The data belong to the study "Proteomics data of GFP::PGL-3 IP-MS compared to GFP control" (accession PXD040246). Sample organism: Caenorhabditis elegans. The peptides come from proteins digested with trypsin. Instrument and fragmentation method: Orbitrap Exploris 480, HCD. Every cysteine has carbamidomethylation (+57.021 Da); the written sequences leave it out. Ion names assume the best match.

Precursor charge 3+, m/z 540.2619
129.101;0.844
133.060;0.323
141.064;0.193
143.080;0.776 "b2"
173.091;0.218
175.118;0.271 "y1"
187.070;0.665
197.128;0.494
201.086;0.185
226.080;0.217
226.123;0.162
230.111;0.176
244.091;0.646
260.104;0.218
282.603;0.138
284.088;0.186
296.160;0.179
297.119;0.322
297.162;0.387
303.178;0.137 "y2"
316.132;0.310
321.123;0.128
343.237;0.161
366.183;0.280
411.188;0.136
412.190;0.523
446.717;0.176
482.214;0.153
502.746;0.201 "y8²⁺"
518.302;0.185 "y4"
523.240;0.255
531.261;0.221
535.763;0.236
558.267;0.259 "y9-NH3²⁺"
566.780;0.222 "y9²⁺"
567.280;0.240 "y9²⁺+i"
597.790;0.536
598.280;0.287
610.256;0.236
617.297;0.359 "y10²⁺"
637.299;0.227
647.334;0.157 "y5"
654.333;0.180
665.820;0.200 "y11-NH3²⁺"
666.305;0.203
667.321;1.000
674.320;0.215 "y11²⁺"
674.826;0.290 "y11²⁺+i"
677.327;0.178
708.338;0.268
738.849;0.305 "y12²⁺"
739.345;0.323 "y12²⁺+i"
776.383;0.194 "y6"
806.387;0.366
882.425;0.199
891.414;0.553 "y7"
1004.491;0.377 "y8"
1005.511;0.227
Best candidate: AAENTQIDEESKQR
Estimated confidence: confident
PTMs: none
Molecular formula: C64H107N21O28
Calculated monoisotopic mass: 1617.7594 Da
Share of listed intensity explained: 30%
Cleavages seen: 11 of 13
Species: Caenorhabditis elegans
Neutral mass: 1617.764 Da
Residues whose order the peaks leave open: S11-K12